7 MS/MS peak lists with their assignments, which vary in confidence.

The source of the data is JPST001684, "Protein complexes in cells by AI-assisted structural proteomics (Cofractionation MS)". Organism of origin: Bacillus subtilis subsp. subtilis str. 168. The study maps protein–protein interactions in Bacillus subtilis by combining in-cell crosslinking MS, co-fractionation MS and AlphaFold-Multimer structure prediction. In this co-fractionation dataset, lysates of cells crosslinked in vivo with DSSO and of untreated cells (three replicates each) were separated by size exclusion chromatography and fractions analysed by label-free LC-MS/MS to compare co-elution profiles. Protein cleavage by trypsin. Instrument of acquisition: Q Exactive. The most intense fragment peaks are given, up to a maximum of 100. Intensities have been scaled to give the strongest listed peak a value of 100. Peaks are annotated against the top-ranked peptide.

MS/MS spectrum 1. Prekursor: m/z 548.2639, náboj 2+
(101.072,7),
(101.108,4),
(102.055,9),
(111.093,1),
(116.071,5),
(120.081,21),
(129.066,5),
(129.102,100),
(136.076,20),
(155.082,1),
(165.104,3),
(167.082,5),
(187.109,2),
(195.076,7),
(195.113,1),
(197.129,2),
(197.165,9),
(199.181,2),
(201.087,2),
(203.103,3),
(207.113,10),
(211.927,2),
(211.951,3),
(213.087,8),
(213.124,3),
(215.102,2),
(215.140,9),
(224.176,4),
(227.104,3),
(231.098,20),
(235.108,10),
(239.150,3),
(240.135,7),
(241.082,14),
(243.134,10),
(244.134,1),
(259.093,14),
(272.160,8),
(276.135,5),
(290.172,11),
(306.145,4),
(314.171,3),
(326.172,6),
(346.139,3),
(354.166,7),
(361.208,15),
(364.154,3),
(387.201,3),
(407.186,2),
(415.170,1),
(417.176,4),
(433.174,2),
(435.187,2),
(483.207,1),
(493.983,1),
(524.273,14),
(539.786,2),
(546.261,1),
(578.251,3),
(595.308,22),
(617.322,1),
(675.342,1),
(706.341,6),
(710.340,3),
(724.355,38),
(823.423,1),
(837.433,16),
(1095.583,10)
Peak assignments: [(101.108, "K immonium"), (102.055, "a1"), (129.102, "y1-18"), (136.076, "Y immonium"), (187.109, "internal AE(+14.02)-28"), (201.087, "internal EA"), (207.113, "internal AY-28"), (215.102, "internal AE(+14.02)"), (215.140, "internal EI-28"), (231.098, "a2"), (235.108, "internal AY"), (241.082, "b2-18"), (243.134, "internal EI"), (259.093, "b2"), (272.160, "y2-18"), (290.172, "y2"), (306.145, "internal AYA"), (314.171, "internal IEA"), (346.139, "internal EAY-18"), (354.166, "b3-18"), (361.208, "y3"), (364.154, "internal EAY"), (435.187, "internal EAYA"), (483.207, "b4-18"), (524.273, "y4"), (595.308, "y5"), (706.341, "y6-18"), (724.355, "y6"), (837.433, "y7")]
Peptide call: EEIEAYAE(+14.02)K - high
Formula: C48H74N10O19; Precursor mass error: +0.1 ppm; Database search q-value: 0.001

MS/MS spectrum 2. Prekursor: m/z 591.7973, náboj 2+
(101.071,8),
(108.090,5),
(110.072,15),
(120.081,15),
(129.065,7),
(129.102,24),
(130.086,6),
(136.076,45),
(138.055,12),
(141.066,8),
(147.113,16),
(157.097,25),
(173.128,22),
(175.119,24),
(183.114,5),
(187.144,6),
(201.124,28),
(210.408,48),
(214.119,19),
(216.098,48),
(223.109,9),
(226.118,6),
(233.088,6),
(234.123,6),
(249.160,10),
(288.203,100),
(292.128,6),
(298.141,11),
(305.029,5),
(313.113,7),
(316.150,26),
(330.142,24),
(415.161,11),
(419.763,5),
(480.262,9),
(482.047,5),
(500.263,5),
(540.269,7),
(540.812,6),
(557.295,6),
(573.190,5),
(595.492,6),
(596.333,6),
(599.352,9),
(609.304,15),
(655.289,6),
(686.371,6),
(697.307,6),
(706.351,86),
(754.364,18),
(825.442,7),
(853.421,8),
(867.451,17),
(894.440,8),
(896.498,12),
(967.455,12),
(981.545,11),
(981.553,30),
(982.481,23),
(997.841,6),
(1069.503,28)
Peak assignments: [(129.102, "y1-18"), (130.086, "y1-17"), (136.076, "Y immonium"), (147.113, "y1"), (173.128, "a2"), (183.114, "b2-18"), (201.124, "b2"), (298.141, "b3-18"), (316.150, "b3"), (540.269, "y4"), (655.289, "y5"), (754.364, "y6"), (867.451, "y7"), (982.481, "y8"), (1069.503, "y9")]
Peptide call: ISDLVDE(+14.02)SYK - high
Formula: C52H83N11O20; Precursor mass error: -1.3 ppm; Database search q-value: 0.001

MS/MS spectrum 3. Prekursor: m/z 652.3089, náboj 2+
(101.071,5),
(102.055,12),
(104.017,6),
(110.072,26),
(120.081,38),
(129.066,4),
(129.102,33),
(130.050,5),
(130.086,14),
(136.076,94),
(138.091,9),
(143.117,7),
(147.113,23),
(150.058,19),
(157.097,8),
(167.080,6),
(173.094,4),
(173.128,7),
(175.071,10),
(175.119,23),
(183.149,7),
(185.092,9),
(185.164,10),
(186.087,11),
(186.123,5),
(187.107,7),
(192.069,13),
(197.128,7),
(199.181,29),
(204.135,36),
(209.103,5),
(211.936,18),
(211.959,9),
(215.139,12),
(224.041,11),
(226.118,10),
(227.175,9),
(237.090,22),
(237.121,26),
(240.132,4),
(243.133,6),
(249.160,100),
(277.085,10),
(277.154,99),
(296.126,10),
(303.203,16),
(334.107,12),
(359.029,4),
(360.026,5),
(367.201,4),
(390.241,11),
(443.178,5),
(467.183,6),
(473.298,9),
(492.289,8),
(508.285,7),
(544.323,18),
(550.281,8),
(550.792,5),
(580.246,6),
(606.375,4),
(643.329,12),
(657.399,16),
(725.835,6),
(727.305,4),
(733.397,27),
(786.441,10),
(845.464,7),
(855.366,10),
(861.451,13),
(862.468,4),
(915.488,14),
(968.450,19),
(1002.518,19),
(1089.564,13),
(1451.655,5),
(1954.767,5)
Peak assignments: [(101.071, "Q immonium"), (110.072, "H immonium"), (120.081, "F immonium"), (150.058, "y1"), (209.103, "b2"), (237.090, "y2"), (580.246, "b5"), (727.305, "b6"), (855.366, "b7"), (968.450, "b8")]
Peptide call: AHQDQFQLVSM - high
Formula: C56H86N16O18S; Precursor mass error: +0.4 ppm; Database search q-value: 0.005

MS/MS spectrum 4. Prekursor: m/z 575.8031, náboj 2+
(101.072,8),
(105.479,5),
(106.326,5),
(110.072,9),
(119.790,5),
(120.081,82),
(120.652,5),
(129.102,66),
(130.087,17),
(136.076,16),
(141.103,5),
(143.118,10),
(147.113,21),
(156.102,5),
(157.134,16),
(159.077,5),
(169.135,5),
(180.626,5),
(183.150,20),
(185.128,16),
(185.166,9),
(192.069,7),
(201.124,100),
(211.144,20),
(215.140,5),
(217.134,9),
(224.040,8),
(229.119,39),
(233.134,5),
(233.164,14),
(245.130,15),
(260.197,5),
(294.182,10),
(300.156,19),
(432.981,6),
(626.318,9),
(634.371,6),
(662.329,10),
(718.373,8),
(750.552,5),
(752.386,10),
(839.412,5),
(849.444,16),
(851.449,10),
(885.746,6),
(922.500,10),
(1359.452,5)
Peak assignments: [(120.081, "F immonium"), (129.102, "y1-18"), (130.087, "y1-17"), (147.113, "y1"), (157.134, "internal IA-28"), (185.128, "internal IA"), (201.124, "a2"), (229.119, "b2"), (294.182, "y2"), (300.156, "b3"), (752.386, "y6"), (839.412, "b8-18"), (851.449, "y7")]
Peptide call: DIAVE(+14.02)SEVFK - low or DIAVESE(+14.02)VFK - low
Positional isomers that this scan does not fully resolve.

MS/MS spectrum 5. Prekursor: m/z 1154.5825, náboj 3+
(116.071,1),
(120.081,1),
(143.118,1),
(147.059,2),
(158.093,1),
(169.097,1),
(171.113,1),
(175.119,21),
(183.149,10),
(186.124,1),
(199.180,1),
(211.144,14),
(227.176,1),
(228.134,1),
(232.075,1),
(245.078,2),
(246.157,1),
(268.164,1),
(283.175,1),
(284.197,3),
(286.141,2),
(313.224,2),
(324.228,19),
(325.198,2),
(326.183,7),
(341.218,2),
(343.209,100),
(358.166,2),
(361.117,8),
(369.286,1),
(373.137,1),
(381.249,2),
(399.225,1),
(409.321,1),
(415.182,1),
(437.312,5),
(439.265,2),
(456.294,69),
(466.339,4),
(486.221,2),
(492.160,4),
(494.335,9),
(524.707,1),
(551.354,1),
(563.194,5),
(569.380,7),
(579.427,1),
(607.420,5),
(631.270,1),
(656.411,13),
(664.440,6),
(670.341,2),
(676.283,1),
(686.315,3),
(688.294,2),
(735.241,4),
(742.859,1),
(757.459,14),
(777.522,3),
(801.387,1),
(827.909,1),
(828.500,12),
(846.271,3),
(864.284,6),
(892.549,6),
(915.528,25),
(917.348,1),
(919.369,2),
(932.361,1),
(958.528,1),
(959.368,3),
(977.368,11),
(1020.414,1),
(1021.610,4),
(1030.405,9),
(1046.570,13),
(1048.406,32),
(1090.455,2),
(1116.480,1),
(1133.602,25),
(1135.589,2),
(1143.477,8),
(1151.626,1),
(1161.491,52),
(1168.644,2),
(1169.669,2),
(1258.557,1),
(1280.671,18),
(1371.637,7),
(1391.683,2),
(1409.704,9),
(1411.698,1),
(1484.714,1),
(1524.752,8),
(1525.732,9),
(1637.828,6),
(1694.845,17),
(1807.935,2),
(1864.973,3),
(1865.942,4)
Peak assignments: [(120.081, "F immonium"), (143.118, "internal LG-28"), (147.059, "a1"), (158.093, "y1-17"), (169.097, "internal PA"), (171.113, "internal LG"), (175.119, "y1"), (183.149, "internal IP-28"), (199.180, "internal IL-28"), (211.144, "internal IP"), (227.176, "internal IL"), (228.134, "internal GLG"), (232.075, "b2"), (245.078, "internal DE"), (246.157, "y2"), (284.197, "internal LLG"), (286.141, "internal GLD"), (324.228, "internal IPI"), (325.198, "y3-18"), (326.183, "y3-17"), (341.218, "internal LGLG"), (343.209, "y3"), (361.117, "b3"), (373.137, "internal AGDE"), (399.225, "internal LGLD"), (415.182, "internal GDEI"), (437.312, "internal IPIL"), (439.265, "y4-17"), (456.294, "y4"), (492.160, "b4"), (494.335, "internal PILLG"), (563.194, "b5"), (569.380, "y5"), (607.420, "internal PILLGL"), (656.411, "y6"), (735.241, "b7"), (757.459, "y7"), (828.500, "y8"), (846.271, "b8-18"), (864.284, "b8"), (915.528, "y9"), (959.368, "b9-18"), (977.368, "b9"), (1020.414, "a10"), (1030.405, "b10-18"), (1046.570, "y10"), (1048.406, "b10"), (1133.602, "y11"), (1143.477, "b11-18"), (1161.491, "b11"), (1258.557, "b12"), (1280.671, "y12"), (1371.637, "b13"), (1391.683, "y13-18"), (1409.704, "y13"), (1484.714, "b14"), (1524.752, "y14"), (1637.828, "y15"), (1694.845, "y16"), (1807.935, "y17"), (1864.973, "y18")]
Peptide call: C[+71.0371]GEMAGDEIAIPILLGLGLDEFSMSATSILPAR - high

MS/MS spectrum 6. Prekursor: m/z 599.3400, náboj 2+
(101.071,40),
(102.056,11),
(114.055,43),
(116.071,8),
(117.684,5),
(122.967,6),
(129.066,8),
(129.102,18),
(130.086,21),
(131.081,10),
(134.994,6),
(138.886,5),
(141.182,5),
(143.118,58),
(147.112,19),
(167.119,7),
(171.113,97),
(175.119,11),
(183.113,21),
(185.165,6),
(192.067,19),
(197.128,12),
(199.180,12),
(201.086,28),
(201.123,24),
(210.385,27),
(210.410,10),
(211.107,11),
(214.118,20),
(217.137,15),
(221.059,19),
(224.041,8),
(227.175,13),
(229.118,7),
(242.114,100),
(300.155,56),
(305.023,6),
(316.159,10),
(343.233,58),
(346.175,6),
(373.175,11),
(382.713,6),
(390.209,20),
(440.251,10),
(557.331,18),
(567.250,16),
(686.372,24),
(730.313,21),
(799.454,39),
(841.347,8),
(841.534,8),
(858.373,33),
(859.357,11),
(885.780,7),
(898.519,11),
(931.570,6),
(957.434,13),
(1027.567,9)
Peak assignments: [(102.056, "E immonium"), (129.102, "y1-18"), (130.086, "y1-17"), (143.118, "a2"), (147.112, "y1"), (171.113, "b2"), (300.155, "b3"), (343.233, "y3"), (557.331, "y5"), (686.372, "y6"), (799.454, "y7"), (898.519, "y8"), (1027.567, "y9")]
Peptide call: VAEVIEAE(+14.02)PVK - high
Formula: C54H92N12O18; Precursor mass error: +0.2 ppm; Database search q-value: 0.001

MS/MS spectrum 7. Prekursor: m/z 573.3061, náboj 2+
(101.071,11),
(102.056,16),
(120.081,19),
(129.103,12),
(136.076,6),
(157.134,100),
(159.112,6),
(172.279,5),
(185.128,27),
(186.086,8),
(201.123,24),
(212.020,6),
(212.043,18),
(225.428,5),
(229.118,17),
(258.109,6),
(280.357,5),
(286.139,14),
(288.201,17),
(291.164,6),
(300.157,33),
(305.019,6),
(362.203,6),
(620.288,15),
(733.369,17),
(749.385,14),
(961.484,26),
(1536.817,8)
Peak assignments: none made
Peptide call: no confident match